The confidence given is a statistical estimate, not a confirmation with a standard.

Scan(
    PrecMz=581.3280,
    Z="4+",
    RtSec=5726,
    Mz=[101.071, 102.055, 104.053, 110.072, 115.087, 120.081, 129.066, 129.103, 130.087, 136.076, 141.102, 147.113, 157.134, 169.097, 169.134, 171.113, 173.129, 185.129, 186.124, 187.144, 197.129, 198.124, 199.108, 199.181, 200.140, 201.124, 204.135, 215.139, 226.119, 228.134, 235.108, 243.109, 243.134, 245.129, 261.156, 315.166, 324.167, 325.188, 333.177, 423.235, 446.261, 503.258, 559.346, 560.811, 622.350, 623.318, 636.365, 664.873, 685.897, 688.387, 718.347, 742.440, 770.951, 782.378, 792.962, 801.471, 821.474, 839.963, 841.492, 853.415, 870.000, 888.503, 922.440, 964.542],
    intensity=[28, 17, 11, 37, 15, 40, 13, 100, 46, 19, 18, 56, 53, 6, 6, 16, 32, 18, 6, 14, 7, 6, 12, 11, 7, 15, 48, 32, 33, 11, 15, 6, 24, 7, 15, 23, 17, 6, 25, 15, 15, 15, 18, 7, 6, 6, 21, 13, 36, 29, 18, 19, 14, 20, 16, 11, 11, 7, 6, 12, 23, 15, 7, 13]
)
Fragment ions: {"147.113": "y1 +K", "636.365": "y12++", "685.897": "y13++ +V", "742.440": "y14++ +L", "792.962": "y15++ +T", "841.492": "y16++ +P", "129.066": "b1 +[Carbamidomethyl]-A", "226.119": "b2 +P", "129.103": "y1-H2O", "130.087": "y1-NH3", "623.318": "b6-H2O", "101.071": "a1", "198.124": "a2", "315.166": "QVS internal", "325.188": "PQV internal", "102.055": "imm(E)"}
Top candidate: [Carbamidomethyl]-APQVSTPTLVEAARNLGRVGTK, probability 30%
Neutral mass: 2321.283 Da

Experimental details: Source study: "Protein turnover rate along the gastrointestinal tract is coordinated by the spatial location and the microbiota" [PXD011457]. The sample was obtained from Mus musculus. Cleaved with trypsin. Fragmentation by HCD.